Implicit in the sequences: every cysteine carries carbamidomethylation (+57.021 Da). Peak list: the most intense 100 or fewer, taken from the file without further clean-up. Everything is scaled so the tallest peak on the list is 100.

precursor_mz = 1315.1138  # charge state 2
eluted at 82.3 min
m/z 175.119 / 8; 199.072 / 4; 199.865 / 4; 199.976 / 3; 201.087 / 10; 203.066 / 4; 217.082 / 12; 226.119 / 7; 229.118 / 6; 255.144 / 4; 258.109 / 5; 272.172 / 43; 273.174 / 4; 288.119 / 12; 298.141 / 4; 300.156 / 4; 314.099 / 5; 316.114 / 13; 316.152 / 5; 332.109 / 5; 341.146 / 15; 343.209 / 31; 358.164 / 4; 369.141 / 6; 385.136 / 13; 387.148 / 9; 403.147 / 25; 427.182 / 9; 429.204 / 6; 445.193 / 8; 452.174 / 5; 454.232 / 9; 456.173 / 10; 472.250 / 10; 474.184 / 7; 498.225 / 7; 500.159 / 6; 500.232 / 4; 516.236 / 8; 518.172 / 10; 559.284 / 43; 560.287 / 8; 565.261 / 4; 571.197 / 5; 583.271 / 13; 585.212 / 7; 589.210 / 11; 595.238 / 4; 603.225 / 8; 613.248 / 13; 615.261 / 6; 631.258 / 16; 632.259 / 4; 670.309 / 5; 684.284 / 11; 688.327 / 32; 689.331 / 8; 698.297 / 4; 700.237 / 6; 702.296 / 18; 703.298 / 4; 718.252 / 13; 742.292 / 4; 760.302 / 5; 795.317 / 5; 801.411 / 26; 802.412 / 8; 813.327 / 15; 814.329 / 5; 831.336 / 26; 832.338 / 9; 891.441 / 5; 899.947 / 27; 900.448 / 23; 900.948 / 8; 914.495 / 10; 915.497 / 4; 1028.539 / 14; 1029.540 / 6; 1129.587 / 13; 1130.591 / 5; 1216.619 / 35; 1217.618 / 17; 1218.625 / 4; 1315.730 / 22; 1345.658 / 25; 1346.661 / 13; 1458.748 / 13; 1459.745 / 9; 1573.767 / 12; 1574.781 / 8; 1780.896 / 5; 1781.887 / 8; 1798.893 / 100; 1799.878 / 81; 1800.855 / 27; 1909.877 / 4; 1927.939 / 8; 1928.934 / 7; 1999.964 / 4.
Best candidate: LDSEADAEPQDLESTNLLESEAPR
Assignment confidence: 99%
Theoretical neutral mass: 2628.2039 Da | Precursor error: +3.5 ppm | Intensity explained: 74% | Cleavages seen: 21 of 23 | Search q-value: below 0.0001 | From protein: E3 ubiquitin-protein ligase TRIM47 (TRIM47, Q96LD4) | Location: 397-420
Peak assignments: {"175.119": "y1+", "199.072": "internal-SE-H2O", "201.087": "internal-EA", "203.066": "internal-DS", "217.082": "internal-SE", "226.119": "internal-PQ", "229.118": "b2+", "255.144": "y2-NH3+", "258.109": "internal-ADA", "272.172": "y2+", "273.174": "y2+ isotope", "288.119": "internal-SEA", "298.141": "b3-H2O+", "314.099": "internal-DSE-H2O", "316.114": "internal-EAD", "316.152": "b3+", "332.109": "internal-DSE", "341.146": "internal-PQD", "343.209": "y3+", "358.164": "internal-DLE", "387.148": "internal-EADA", "403.147": "internal-DSEA", "427.182": "b4-H2O+", "445.193": "b4+", "454.232": "internal-PQDL", "472.250": "y4+", "498.225": "b5-H2O+", "516.236": "b5+", "559.284": "y5+", "560.287": "y5+ isotope", "583.271": "internal-PQDLE", "613.248": "b6-H2O+", "631.258": "b6+", "632.259": "b6+ isotope", "670.309": "internal-PQDLES", "684.284": "b7-H2O+", "688.327": "y6+", "689.331": "y6+ isotope", "702.296": "b7+", "703.298": "b7+ isotope", "801.411": "y7+", "802.412": "y7+ isotope", "813.327": "b8-H2O+", "814.329": "b8-H2O+ isotope", "831.336": "b8+", "832.338": "b8+ isotope", "899.947": "y16++", "900.448": "y16++ isotope", "900.948": "y16++ 2nd isotope", "914.495": "y8+", "915.497": "y8+ isotope", "1028.539": "y9+", "1029.540": "y9+ isotope", "1129.587": "y10+", "1130.591": "y10+ isotope", "1216.619": "y11+", "1217.618": "y11+ isotope", "1218.625": "y11+ 2nd isotope", "1345.658": "y12+", "1346.661": "y12+ isotope", "1458.748": "y13+", "1459.745": "y13+ isotope", "1573.767": "y14+", "1574.781": "y14+ isotope", "1798.893": "y16+", "1927.939": "y17+", "1928.934": "y17+ isotope"}

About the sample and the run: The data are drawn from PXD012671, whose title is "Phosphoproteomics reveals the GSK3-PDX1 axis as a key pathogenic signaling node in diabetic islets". The study covers Homo sapiens and Mus musculus. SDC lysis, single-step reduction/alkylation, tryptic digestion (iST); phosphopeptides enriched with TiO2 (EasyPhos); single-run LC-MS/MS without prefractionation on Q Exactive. Sample conditions: material: pancreatic islets. The peptides result from digestion with trypsin. Precursors were fragmented using HCD; instrument: Q Exactive.